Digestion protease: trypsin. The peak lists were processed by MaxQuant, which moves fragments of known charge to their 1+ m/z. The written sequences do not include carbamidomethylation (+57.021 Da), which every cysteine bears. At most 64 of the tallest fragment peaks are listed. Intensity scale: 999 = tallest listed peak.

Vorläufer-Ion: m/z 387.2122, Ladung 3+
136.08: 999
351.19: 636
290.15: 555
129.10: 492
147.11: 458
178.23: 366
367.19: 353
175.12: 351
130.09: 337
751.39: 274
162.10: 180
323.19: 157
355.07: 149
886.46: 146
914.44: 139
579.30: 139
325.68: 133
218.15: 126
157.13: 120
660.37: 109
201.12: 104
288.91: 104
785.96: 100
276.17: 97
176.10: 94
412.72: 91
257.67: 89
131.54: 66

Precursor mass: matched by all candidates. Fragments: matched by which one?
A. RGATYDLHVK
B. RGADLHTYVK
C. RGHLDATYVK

C (RGHLDATYVK). How many b and y ions does each candidate match? 2 for A, 4 for B and 8 for C.

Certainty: near certain, 99%
Peak identities: 147.11 (y1), 351.19 (b3), 176.10 (b3(2+)), 579.30 (b5), 290.15 (b5(2+)), 325.68 (b6(2+)), 751.39 (b7), 914.44 (b8), 129.10 (y1-H2O), 130.09 (y1-NH3), 367.19 (b7-H2O(2+)), 323.19 (a3), 136.08 (immonium Y)